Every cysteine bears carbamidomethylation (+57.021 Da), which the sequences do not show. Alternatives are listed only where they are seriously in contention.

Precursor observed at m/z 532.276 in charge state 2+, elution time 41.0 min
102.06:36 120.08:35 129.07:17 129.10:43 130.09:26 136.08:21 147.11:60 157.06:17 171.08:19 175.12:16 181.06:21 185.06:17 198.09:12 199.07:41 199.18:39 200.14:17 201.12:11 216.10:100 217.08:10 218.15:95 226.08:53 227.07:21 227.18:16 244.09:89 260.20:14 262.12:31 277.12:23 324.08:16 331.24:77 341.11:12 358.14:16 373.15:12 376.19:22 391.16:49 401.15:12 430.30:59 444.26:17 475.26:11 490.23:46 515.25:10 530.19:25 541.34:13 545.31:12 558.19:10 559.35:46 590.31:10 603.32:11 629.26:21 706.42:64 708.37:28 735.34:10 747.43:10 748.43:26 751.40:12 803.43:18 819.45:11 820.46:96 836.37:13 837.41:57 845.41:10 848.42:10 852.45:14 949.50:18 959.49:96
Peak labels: {"y1 +K": 147.11, "y2 +A": 218.15, "y3 +I": 331.24, "y4 +V": 430.30, "y5 +E": 559.35, "y6 +F": 706.42, "y7 +N": 820.46, "y8 +E": 949.50, "y8²⁺": 475.26, "b2 +NE": 244.09, "b3 +N": 358.14, "y1-H2O": 129.10, "y1-NH3": 130.09, "y2-H2O": 200.14, "y2-NH3": 201.12, "y5-H2O": 541.34, "y7-NH3": 803.43, "b2-H2O": 226.08, "b2-NH3": 227.07, "b3-NH3": 341.11, "a2": 216.10, "int NF": 262.12, "int FE": 277.12, "int ENF-H2O": 373.15, "int FEV": 376.19, "int ENF": 391.16, "int NFEV": 490.23, "imm(E)": 102.06, "imm(F)": 120.08}
First choice: NENFEVIAK (prob. 99%)
Modifications: none; Explained intensity: 63%; Bond coverage: 8 of 8; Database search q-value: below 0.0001; Protein's organism: Zalophus californianus

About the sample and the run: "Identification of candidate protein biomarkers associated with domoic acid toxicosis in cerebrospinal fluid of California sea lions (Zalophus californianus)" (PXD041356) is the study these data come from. Source organism: Zalophus californianus. Conditions of this sample: material: cerebrospinal fluid; setting: stranded animals in rehabilitation, collected post-mortem. The digest was prepared with trypsin. Mass spectrometer: Orbitrap Fusion Lumos.